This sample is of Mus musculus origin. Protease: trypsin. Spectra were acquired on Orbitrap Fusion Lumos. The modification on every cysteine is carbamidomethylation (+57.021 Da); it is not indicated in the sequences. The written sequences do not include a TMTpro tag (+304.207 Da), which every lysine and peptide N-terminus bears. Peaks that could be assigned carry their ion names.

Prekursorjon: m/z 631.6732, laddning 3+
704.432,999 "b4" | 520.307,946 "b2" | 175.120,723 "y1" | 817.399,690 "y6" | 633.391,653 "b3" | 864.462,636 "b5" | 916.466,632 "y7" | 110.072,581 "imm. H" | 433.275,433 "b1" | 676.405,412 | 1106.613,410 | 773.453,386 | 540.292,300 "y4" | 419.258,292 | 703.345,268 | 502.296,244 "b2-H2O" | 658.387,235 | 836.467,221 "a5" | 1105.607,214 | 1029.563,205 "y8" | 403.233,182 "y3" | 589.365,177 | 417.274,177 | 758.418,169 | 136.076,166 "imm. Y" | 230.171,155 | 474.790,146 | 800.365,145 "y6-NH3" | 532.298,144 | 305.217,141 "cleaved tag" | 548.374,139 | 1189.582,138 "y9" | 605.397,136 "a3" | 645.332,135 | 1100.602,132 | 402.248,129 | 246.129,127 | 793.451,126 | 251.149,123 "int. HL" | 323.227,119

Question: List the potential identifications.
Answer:
- QSLACIVNYHLDR (near certain)
Probable second peptide in the scan: NLGSINTELQDVQR, charge 3, m/z 631.01; its peaks: y3 402.248, b3 589.365, y5 645.332, y6 758.418